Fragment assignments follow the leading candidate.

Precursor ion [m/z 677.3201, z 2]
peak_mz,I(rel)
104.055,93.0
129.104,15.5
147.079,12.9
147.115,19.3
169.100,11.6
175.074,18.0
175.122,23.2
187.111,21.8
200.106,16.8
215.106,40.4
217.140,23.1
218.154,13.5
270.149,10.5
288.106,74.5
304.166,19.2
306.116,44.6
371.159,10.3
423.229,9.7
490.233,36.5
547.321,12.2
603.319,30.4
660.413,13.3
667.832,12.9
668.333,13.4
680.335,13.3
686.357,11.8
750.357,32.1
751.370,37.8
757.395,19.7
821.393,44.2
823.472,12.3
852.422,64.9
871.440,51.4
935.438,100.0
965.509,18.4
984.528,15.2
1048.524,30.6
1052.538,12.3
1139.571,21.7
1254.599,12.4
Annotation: 175.122 -> y1; 304.166 -> y2; 490.233 -> y4; 603.319 -> y5; 750.357 -> y6; 821.393 -> y7; 935.438 -> y8; 1048.524 -> y9; 175.074 -> b2; 306.116 -> b3; 686.357 -> y6-CH4SO; 757.395 -> y7-CH4SO; 871.440 -> y8-CH4SO; 984.528 -> y9-CH4SO; 288.106 -> b3-H2O; 147.079 -> a2; 104.055 -> Imm-M
Possible peptides:
1. SSMINAM[Oxidation]LGEER [99%]
Share of listed intensity explained: 60%; Bond coverage: 9 of 11; From protein: GTPase Der (der, A0A1D2JX04); Protein's organism: Brochothrix thermosphacta; Observed mass: 1352.626 Da

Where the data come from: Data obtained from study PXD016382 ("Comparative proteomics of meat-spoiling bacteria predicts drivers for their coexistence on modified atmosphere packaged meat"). Conditions of this sample: material: bacterial cells; medium: meat simulation medium; time: exponential growth phase. The protease used was trypsin. Acquired on Q Exactive HF-X with HCD.